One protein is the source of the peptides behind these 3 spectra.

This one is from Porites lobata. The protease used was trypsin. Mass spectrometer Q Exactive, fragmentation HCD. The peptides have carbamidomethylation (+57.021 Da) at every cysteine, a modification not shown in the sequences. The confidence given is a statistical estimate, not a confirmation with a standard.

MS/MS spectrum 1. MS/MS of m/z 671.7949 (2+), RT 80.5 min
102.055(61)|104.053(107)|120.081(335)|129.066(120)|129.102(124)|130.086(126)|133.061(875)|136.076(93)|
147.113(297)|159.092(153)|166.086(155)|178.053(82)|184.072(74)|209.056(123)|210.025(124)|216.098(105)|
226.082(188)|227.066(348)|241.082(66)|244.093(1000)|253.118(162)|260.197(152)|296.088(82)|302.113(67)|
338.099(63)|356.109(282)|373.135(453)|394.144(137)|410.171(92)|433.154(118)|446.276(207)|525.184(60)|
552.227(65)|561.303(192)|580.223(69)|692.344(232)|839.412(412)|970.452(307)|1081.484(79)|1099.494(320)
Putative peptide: DQEMFMDWIK - very high
Fragment matches:
102.055  imm(E)
104.053  imm(M)
120.081  imm(F)
129.102  y_1-H2O
130.086  y_1-NH3
147.113  y_1
159.092  imm(W)
216.098  a_2
226.082  b_2-H2O
227.066  b_2-NH3
244.093  b_2
260.197  y_2
302.113  int(DW)
356.109  b_3-NH3
373.135  b_3
394.144  int(FMD)
433.154  int(MDW)
446.276  y_3
525.184  int(MFMD)
561.303  y_4
580.223  int(FMDW)
692.344  y_5
839.412  y_6
970.452  y_7
1081.484  y_8-H2O
1099.494  y_8

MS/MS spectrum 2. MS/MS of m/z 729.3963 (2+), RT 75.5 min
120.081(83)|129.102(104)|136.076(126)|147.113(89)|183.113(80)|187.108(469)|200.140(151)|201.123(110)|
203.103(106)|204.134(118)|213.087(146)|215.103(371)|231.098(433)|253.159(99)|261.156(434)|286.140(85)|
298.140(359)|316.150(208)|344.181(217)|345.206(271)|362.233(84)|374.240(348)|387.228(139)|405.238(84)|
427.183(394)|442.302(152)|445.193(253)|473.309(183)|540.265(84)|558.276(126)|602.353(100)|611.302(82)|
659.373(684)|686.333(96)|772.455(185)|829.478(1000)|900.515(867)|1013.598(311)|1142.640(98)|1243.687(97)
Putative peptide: DVTELAGIGEVLGGK - very high
Fragment matches:
129.102  y_1-H2O
147.113  y_1
183.113  int(VT-H2O)
187.108  a_2
201.123  int(VT)
203.103  int(TE-CO)
204.134  y_2
213.087  int(TE-H2O)
215.103  b_2
231.098  int(TE)
261.156  y_3
286.140  int(GEV)
298.140  b_3-H2O
316.150  b_3
344.181  int(TEL)
374.240  y_4
427.183  b_4-H2O
445.193  b_4
473.309  y_5
540.265  b_5-H2O
558.276  b_5
602.353  y_6
611.302  b_6-H2O
659.373  y_7
686.333  b_7
772.455  y_8
829.478  y_9
900.515  y_10
1013.598  y_11
1142.640  y_12
1243.687  y_13

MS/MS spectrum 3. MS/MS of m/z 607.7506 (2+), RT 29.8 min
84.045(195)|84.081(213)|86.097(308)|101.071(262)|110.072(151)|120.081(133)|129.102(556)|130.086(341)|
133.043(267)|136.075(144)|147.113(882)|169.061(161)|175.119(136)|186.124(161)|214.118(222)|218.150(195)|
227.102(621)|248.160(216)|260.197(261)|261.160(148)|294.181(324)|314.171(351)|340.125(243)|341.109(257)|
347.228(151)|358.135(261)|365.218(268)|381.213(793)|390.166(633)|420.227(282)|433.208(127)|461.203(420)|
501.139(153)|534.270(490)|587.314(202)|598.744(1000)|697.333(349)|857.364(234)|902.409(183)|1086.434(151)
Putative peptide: QGGDCYNCLK - very high
Fragment matches:
84.045  imm(Q-NH3)
84.081  imm(K-NH3)
86.097  imm(L/I)
101.071  a_1
129.102  y_1-H2O
130.086  y_1-NH3
133.043  imm(C(cam))
136.075  imm(Y)
147.113  y_1
169.061  b_2-NH3
260.197  y_2
340.125  b_4-H2O
341.109  b_4-NH3
358.135  b_4
420.227  y_3
501.139  b_5-NH3
534.270  y_4
598.744  precursor-H2O++
697.333  y_5
857.364  y_6
1086.434  y_9

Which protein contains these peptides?
Barrier-to-autointegration factor (PLOB_00041342, A0ABN8PBX4).

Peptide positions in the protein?
DVTELAGIGEVLGGK (20-34), DQEMFMDWIK (56-65), QGGDCYNCLK (74-83).

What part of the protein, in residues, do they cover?
35 of the 131 residues, or 27%.